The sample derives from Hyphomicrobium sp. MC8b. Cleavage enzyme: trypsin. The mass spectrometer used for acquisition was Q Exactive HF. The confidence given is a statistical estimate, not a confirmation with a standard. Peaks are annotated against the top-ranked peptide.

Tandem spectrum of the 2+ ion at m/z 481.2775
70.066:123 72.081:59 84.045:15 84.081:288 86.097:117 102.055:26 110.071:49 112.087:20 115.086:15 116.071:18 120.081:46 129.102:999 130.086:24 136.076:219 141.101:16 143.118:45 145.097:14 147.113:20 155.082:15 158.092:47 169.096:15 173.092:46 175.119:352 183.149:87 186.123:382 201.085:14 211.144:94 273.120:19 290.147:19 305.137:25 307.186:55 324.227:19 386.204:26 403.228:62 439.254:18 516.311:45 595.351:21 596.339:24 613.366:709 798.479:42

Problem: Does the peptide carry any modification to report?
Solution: None.

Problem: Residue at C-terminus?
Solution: Arginine, written R.

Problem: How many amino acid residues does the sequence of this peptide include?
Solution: 8 residues in total.

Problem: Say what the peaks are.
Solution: 70.066 [imm P]; 84.081 [imm K-NH3]; 86.097 [imm L/I]; 112.087 [imm R-NH3]; 136.076 [imm Y]; 158.092 [y1-NH3]; 175.119 [y1]; 183.149 [internal PI-CO]; 186.123 [internal GK]; 211.144 [internal PI]; 273.120 [y2-NH3]; 290.147 [y2]; 307.186 [y5++]; 324.227 [internal PIL]; 386.204 [y3-NH3]; 403.228 [y3]; 439.254 [internal PILD]; 516.311 [y4]; 595.351 [y5-H2O]; 596.339 [y5-NH3]; 613.366 [y5]; 798.479 [y7]

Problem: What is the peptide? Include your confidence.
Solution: YGKPILDR
Est. probability: 0.99
Competing matches: none found

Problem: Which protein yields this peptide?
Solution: Putative proteasome-type protease (SAMN04488557_3095, A0A1I7NRR3, Hyphomicrobium facile), residues 157 to 164 (other genes whose proteins hold it: 1).

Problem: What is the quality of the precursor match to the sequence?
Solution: Error +1.2 ppm vs. calculated m/z 481.2769.

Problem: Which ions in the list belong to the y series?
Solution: y1, y2, y3, y4, y5 and y7.

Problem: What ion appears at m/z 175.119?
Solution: m/z 175.119: y1, the last residue (R), charge 1+.